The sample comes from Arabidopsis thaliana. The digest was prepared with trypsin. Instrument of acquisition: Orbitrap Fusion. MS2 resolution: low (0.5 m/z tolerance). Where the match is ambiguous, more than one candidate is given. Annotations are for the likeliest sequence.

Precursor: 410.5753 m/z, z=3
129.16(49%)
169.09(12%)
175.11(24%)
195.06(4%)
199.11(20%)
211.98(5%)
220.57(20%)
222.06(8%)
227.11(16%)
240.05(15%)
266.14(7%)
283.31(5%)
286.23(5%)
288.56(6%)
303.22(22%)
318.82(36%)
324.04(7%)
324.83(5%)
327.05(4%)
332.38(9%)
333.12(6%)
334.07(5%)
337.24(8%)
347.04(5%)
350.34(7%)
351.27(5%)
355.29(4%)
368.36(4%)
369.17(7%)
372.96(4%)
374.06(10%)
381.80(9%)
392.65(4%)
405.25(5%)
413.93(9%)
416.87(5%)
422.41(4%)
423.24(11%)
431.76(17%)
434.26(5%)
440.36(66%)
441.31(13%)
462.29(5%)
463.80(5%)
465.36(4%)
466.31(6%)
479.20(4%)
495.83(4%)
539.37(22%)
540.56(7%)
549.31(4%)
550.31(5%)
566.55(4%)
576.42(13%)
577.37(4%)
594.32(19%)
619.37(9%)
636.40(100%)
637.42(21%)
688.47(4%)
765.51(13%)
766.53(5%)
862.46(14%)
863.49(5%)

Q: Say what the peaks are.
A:
- 636.40: y5
- 440.36: y3
- 318.82: y5++
- 175.11: y1
- 539.37: y4
- 303.22: y2
- 637.42: y5 M+1
- 199.11: b5+++
- 220.57: y3++
- 594.32: b5
- 431.76: y7++
- 240.05: b2
- 862.46: y7
- 765.51: y6
- 441.31: y3 M+1
- 619.37: y5-NH3
- 337.24: b6-H2O++
- 540.56: y4 M+1
- 863.49: y7 M+1
- 286.23: y2-NH3
- 766.53: y6 M+1
- 495.83: y8++
- 368.36: b3
- 465.36: b4

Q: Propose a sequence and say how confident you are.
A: (-17.03)-QKKPEPVHKR
How sure: near certain
Competing matches: n/a